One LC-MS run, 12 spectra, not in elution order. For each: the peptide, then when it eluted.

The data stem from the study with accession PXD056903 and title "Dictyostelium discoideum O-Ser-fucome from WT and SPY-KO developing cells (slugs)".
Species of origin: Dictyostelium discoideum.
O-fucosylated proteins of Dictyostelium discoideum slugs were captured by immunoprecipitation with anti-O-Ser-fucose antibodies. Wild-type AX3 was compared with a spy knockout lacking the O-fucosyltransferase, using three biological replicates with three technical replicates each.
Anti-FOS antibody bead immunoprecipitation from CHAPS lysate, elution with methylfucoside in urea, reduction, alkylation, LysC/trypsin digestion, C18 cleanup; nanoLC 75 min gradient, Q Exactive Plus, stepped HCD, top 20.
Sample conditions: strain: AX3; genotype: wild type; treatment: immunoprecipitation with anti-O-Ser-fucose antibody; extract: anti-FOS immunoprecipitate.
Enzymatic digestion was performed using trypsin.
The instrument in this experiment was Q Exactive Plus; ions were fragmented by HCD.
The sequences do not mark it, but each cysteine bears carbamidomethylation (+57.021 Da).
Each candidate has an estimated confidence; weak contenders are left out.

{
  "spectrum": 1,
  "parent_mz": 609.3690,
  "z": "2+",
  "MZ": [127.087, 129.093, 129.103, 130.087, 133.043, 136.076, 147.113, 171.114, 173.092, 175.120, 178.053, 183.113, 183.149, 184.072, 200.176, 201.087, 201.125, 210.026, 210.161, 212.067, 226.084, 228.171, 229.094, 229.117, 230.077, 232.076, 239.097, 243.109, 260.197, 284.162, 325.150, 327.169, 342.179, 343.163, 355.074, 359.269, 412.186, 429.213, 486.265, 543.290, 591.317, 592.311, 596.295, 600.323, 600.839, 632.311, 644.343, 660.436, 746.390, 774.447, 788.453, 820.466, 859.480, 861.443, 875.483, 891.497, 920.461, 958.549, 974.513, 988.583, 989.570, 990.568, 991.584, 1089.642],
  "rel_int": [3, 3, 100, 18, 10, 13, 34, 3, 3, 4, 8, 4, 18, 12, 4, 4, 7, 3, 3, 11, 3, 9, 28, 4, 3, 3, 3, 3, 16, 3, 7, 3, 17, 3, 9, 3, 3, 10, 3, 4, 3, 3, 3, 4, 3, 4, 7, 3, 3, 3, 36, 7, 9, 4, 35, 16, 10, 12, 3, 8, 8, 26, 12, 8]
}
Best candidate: KVVACSTLVIK 99%
Peak assignments: 147.113 y1 | 260.197 y2 | 359.269 y3 | 660.436 y6 | 820.466 y7 | 891.497 y8 | 990.568 y9 | 1089.642 y10 | 228.171 b2 | 746.390 b7 | 859.480 b8 | 958.549 b9 | 129.103 y1-H2O | 130.087 y1-NH3 | 210.161 b2-H2O | 200.176 a2 | 133.043 immonium C(cam)
Apparently also in the isolation window: NNLSPTQTTLK (2+), giving 229.094 b2 | 342.179 b3 | 429.213 b4 | 788.453 y7 | 875.483 y8
RT (min): 23.7

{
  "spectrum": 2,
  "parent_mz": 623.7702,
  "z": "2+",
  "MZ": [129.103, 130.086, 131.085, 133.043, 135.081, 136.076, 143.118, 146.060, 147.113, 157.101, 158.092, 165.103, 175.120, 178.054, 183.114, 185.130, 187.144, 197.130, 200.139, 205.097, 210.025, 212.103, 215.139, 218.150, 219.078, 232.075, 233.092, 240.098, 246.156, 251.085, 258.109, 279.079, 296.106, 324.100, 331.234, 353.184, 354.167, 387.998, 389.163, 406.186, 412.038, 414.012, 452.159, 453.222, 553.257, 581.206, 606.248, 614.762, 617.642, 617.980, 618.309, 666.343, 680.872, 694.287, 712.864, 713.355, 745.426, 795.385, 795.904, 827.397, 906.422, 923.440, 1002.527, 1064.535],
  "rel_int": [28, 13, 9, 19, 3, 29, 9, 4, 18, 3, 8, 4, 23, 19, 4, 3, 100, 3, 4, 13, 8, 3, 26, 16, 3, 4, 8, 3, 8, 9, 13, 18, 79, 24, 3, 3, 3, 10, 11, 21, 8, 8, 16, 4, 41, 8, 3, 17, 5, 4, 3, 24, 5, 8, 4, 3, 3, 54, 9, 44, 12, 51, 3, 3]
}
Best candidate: CYQELFCAR 99%
Peak assignments: 175.120 y1 | 246.156 y2 | 406.186 y3 | 553.257 y4 | 666.343 y5 | 795.385 y6 | 923.440 y7 | 324.100 b2 | 452.159 b3 | 581.206 b4 | 694.287 b5 | 158.092 y1-NH3 | 389.163 y3-NH3 | 906.422 y7-NH3 | 453.222 y7-H2O 2+ | 133.043 a1 | 296.106 a2 | 614.762 prec-H2O 2+ | 232.075 internal-CA | 240.098 internal-QE-H2O | 258.109 internal-QE | 136.076 immonium Y
RT (min): 32.3

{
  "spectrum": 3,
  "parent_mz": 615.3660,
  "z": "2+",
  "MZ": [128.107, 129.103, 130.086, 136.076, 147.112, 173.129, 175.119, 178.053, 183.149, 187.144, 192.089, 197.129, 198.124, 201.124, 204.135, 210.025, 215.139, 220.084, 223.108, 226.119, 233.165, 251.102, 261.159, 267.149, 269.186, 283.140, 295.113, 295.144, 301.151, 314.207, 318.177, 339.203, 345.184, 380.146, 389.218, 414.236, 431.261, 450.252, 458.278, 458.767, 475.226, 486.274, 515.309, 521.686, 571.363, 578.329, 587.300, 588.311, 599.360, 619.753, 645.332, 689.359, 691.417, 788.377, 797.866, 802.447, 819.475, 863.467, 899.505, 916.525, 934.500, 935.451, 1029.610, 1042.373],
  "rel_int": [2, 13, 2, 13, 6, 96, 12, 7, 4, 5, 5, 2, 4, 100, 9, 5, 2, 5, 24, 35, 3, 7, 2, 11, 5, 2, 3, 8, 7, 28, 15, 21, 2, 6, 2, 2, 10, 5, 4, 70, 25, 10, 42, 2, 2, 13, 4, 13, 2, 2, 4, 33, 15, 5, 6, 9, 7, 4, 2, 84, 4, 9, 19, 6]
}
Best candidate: TVLPQLFINGK 99%
Peak assignments: 147.112 y1 | 204.135 y2 | 318.177 y3 | 431.261 y4 | 578.329 y5 | 691.417 y6 | 819.475 y7 | 916.525 y8 | 458.767 y8 2+ | 1029.610 y9 | 515.309 y9 2+ | 201.124 b2 | 314.207 b3 | 129.103 y1-H2O | 130.086 y1-NH3 | 301.151 y3-NH3 | 414.236 y4-NH3 | 802.447 y7-NH3 | 899.505 y8-NH3 | 450.252 y8-NH3 2+ | 173.129 a2 | 198.124 internal-PQ-CO | 226.119 internal-PQ | 233.165 internal-LF-CO | 261.159 internal-LF | 339.203 internal-LPQ | 389.218 internal-QLF | 486.274 internal-PQLF | 599.360 internal-PQLFI
RT (min): 42.3

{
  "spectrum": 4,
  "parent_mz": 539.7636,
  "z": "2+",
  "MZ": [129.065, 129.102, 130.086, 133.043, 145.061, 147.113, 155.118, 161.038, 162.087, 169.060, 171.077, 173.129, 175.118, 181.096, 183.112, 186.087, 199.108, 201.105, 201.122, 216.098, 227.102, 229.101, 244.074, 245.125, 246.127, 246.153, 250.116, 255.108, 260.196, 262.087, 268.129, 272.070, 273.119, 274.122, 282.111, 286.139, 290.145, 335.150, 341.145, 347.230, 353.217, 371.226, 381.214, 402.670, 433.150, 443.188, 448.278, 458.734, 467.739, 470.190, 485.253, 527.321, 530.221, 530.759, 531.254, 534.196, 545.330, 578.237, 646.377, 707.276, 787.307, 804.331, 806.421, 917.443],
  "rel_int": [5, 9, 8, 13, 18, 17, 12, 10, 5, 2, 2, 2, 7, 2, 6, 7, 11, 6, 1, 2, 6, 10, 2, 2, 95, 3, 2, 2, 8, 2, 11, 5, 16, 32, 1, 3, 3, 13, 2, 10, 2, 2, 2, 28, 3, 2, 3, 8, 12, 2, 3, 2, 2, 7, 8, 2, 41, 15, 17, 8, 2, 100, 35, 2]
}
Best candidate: SGQCTPTSIK 99%
Peak assignments: 147.113 y1 | 260.196 y2 | 347.230 y3 | 448.278 y4 | 545.330 y5 | 646.377 y6 | 467.739 y8 2+ | 145.061 b2 | 273.119 b3 | 433.150 b4 | 534.196 b5 | 129.102 y1-H2O | 130.086 y1-NH3 | 527.321 y5-H2O | 917.443 y8-NH3 | 458.734 y8-H2O 2+ | 255.108 b3-H2O | 245.125 a3 | 530.759 prec-H2O 2+ | 531.254 prec-NH3 2+ | 268.129 internal-PTS-H2O | 286.139 internal-PTS | 133.043 immonium C(cam)
RT (min): 15.5

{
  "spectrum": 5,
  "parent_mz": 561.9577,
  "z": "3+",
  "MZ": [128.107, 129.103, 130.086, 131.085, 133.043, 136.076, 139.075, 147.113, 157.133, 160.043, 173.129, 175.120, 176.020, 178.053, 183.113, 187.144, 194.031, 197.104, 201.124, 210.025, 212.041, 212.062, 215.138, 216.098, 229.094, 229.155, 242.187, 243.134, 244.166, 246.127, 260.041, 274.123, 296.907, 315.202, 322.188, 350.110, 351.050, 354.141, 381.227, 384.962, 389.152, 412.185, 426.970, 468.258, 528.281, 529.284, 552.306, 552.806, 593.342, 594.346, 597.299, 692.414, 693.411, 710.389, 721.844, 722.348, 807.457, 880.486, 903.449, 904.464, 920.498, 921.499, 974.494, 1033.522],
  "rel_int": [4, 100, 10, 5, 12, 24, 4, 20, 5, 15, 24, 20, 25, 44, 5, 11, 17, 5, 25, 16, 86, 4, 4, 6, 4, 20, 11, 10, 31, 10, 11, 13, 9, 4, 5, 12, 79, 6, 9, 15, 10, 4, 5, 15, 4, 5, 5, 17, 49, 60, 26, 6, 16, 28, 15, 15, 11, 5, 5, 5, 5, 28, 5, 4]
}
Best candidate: IKICLDCALESHPK 99%
Peak assignments: 147.113 y1 | 244.166 y2 | 381.227 y3 | 468.258 y4 | 597.299 y5 | 710.389 y6 | 721.844 y12 2+ | 242.187 b2 | 903.449 b7 | 974.494 b8 | 129.103 y1-H2O | 130.086 y1-NH3 | 133.043 immonium C(cam) | 722.348 y12 2+ M+1
RT (min): 29.8

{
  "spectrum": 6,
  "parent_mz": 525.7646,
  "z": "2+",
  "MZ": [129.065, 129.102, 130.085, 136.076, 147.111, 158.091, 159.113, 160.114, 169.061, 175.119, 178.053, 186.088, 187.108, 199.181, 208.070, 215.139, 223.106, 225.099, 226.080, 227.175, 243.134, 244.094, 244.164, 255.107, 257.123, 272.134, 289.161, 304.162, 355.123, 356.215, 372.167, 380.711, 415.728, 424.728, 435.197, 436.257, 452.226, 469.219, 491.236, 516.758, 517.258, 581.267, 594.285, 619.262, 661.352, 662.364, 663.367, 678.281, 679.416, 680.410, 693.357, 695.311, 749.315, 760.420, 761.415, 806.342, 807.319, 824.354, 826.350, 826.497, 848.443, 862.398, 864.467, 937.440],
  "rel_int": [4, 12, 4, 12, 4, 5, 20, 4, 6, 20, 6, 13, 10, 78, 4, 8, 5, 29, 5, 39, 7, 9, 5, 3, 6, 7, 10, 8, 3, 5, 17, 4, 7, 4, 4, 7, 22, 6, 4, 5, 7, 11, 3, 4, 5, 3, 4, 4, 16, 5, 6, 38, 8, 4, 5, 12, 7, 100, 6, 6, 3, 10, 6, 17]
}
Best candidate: LLENEYNR 99%
Peak assignments: 175.119 y1 | 289.161 y2 | 452.226 y3 | 581.267 y4 | 695.311 y5 | 824.354 y6 | 937.440 y7 | 469.219 y7 2+ | 227.175 b2 | 356.215 b3 | 158.091 y1-NH3 | 272.134 y2-NH3 | 435.197 y3-NH3 | 678.281 y5-NH3 | 806.342 y6-H2O | 807.319 y6-NH3 | 199.181 a2 | 516.758 prec-H2O 2+ | 517.258 prec-NH3 2+ | 215.139 internal-LE-CO | 226.080 internal-EN-H2O | 243.134 internal-LE | 244.094 internal-EN | 136.076 immonium Y
RT (min): 21.9

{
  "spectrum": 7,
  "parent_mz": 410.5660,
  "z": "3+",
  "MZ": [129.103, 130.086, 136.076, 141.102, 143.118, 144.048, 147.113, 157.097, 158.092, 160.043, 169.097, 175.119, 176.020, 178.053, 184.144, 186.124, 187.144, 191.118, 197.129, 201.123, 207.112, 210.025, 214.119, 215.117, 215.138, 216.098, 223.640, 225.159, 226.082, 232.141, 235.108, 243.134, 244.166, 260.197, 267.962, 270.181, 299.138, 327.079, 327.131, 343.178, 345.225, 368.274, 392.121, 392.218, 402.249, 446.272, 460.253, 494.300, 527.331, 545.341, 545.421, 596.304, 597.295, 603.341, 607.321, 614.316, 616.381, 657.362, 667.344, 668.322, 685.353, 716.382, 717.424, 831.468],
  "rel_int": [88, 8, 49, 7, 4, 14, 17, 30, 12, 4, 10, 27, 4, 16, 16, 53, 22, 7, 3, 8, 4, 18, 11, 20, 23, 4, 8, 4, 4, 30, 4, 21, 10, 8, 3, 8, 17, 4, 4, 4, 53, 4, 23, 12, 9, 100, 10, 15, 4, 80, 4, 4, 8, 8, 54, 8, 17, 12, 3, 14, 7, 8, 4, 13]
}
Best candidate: GVLENTAVTIGR 99%
Peak assignments: 175.119 y1 | 232.141 y2 | 345.225 y3 | 446.272 y4 | 223.640 y4 2+ | 545.341 y5 | 616.381 y6 | 717.424 y7 | 831.468 y8 | 157.097 b2 | 270.181 b3 | 614.316 b6 | 685.353 b7 | 158.092 y1-NH3 | 215.117 y2-NH3 | 527.331 y5-H2O | 596.304 b6-H2O | 667.344 b7-H2O | 668.322 b7-NH3 | 129.103 a2 | 657.362 a7 | 187.144 internal-TI-CO | 197.129 internal-TI-H2O | 201.123 internal-VT | 215.138 internal-TI | 216.098 internal-NT | 243.134 internal-LE
RT (min): 32.0

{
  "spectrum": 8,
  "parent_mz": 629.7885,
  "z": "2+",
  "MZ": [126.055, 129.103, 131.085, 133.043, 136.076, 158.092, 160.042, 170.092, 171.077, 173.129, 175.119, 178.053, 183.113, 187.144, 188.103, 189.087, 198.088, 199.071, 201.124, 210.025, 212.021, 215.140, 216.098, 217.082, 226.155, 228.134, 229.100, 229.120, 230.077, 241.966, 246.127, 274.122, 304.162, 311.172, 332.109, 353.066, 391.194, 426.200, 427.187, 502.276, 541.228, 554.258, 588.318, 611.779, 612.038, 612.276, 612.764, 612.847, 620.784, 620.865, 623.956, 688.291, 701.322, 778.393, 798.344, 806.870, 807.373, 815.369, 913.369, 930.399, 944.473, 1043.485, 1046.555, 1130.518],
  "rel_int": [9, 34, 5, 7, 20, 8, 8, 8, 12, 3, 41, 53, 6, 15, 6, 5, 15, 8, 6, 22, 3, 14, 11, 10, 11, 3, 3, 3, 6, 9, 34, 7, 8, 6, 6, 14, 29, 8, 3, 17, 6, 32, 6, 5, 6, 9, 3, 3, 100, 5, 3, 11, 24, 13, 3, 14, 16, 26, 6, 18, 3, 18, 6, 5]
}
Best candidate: QSLDNFYSER 99%
Peak assignments: 175.119 y1 | 304.162 y2 | 391.194 y3 | 554.258 y4 | 701.322 y5 | 815.369 y6 | 930.399 y7 | 1043.485 y8 | 1130.518 y9 | 216.098 b2 | 158.092 y1-NH3 | 798.344 y6-NH3 | 913.369 y7-NH3 | 198.088 b2-H2O | 199.071 b2-NH3 | 311.172 b3-H2O | 426.200 b4-H2O | 427.187 b4-NH3 | 541.228 b5-NH3 | 688.291 b6-NH3 | 188.103 a2 | 620.784 prec-H2O 2+ | 173.129 internal-SL-CO | 183.113 internal-SL-H2O | 189.087 internal-SE-CO | 201.124 internal-SL | 217.082 internal-SE | 229.120 internal-LD | 230.077 internal-DN | 136.076 immonium Y
RT (min): 29.6

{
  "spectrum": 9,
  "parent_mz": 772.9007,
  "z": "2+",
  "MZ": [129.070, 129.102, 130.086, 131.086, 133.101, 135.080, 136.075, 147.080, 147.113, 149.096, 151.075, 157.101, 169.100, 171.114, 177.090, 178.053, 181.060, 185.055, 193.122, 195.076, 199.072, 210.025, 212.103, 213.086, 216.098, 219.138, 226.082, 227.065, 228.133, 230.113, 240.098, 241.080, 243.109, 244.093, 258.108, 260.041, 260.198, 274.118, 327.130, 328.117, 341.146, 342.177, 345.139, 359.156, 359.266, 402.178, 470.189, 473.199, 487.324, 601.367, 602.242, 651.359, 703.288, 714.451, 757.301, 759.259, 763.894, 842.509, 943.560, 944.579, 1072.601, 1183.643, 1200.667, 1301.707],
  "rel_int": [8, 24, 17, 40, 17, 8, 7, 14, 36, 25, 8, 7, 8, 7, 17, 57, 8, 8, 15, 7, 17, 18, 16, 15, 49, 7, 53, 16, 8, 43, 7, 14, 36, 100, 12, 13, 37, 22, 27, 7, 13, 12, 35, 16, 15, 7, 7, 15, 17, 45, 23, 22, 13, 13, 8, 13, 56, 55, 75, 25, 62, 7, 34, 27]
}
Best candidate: NETQETAGLNQVLK 99%
Peak assignments: 147.113 y1 | 260.198 y2 | 359.266 y3 | 487.324 y4 | 601.367 y5 | 714.451 y6 | 842.509 y8 | 943.560 y9 | 1072.601 y10 | 1200.667 y11 | 1301.707 y12 | 651.359 y12 2+ | 244.093 b2 | 345.139 b3 | 473.199 b4 | 602.242 b5 | 703.288 b6 | 129.102 y1-H2O | 130.086 y1-NH3 | 1183.643 y11-NH3 | 226.082 b2-H2O | 227.065 b2-NH3 | 327.130 b3-H2O | 328.117 b3-NH3 | 757.301 b7-NH3 | 216.098 a2 | 763.894 prec-H2O 2+ | 171.114 internal-GL | 212.103 internal-TQ-H2O | 228.133 internal-LN | 230.113 internal-TQ | 240.098 internal-QE-H2O | 243.109 internal-NQ | 258.108 internal-QE | 341.146 internal-ETQ-H2O | 342.177 internal-NQV | 359.156 internal-ETQ
RT (min): 30.5

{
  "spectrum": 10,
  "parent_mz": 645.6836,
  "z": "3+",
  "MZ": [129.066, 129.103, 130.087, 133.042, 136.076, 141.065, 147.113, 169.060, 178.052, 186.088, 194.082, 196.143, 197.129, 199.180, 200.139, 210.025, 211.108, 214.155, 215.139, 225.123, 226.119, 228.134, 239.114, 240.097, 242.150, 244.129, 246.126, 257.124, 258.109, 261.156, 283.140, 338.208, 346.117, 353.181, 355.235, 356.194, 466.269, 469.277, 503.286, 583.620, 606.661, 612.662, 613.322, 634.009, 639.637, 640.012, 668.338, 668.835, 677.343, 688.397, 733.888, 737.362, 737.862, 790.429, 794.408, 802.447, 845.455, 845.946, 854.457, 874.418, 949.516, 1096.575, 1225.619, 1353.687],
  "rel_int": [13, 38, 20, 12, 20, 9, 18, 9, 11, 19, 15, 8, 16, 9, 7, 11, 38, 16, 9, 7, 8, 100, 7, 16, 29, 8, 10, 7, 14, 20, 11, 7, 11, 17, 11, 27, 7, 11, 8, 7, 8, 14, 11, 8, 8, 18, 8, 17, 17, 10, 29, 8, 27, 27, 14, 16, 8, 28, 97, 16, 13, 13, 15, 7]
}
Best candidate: VQQLLQEFFNGKELNK 99%
Peak assignments: 147.113 y1 | 261.156 y2 | 503.286 y4 | 688.397 y6 | 802.447 y7 | 949.516 y8 | 1096.575 y9 | 1225.619 y10 | 613.322 y10 2+ | 1353.687 y11 | 677.343 y11 2+ | 733.888 y12 2+ | 790.429 y13 2+ | 854.457 y14 2+ | 612.662 y15 3+ | 228.134 b2 | 356.194 b3 | 469.277 b4 | 129.103 y1-H2O | 130.087 y1-NH3 | 244.129 y2-NH3 | 668.338 y11-H2O 2+ | 668.835 y11-NH3 2+ | 845.455 y14-H2O 2+ | 845.946 y14-NH3 2+ | 211.108 b2-NH3 | 200.139 a2 | 640.012 prec-NH3 3+ | 214.155 internal-QL-CO | 240.097 internal-QE-H2O | 242.150 internal-QL | 257.124 internal-QQ | 258.109 internal-QE | 355.235 internal-QLL
RT (min): 42.9

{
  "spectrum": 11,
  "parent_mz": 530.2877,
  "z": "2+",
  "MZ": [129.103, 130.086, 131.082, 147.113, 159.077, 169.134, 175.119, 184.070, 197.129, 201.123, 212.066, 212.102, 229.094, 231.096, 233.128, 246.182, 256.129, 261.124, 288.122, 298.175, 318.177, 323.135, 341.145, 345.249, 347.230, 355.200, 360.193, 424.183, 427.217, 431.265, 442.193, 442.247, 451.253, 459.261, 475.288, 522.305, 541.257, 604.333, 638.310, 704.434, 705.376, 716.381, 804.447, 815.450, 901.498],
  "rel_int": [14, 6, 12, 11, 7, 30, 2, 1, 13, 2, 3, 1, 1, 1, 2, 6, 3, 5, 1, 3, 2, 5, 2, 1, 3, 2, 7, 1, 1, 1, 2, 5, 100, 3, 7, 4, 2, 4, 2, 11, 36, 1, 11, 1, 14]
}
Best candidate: SAPVTEGATVK 99%
Peak assignments: 147.113 y1 | 246.182 y2 | 347.230 y3 | 475.288 y5 | 604.333 y6 | 705.376 y7 | 804.447 y8 | 901.498 y9 | 451.253 y9 2+ | 159.077 b2 | 256.129 b3 | 355.200 b4 | 129.103 y1-H2O | 130.086 y1-NH3 | 442.247 y9-H2O 2+ | 131.082 a2 | 169.134 internal-PV-CO | 197.129 internal-PV | 201.123 internal-VT | 231.096 internal-TE | 288.122 internal-TEG | 298.175 internal-PVT | 427.217 internal-PVTE
RT (min): 17.0

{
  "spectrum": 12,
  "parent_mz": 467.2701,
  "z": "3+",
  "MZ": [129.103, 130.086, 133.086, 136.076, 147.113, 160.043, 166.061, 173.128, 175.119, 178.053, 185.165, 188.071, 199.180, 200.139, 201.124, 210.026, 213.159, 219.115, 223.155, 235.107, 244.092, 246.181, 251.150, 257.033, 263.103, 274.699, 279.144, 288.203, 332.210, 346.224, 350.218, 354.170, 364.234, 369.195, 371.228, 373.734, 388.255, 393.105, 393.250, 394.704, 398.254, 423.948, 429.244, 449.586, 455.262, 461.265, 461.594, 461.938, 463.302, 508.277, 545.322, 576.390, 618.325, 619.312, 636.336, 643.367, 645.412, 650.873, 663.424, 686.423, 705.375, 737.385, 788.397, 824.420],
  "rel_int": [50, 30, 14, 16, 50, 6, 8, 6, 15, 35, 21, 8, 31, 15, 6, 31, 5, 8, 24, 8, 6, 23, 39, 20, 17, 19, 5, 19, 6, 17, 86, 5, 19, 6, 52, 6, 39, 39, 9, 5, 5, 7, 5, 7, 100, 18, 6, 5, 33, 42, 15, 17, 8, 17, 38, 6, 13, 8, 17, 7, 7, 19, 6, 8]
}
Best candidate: VIHILSTQDFVK 99%
Peak assignments: 147.113 y1 | 246.181 y2 | 393.250 y3 | 508.277 y4 | 636.336 y5 | 737.385 y6 | 369.195 y6 2+ | 824.420 y7 | 650.873 y11 2+ | 213.159 b2 | 350.218 b3 | 463.302 b4 | 576.390 b5 | 663.424 b6 | 332.210 b6 2+ | 129.103 y1-H2O | 130.086 y1-NH3 | 618.325 y5-H2O | 619.312 y5-NH3 | 645.412 b6-H2O | 373.734 b7-H2O 2+ | 185.165 a2 | 461.265 prec-H2O 3+ | 461.594 prec-NH3 3+ | 364.234 internal-IHI
RT (min): 35.6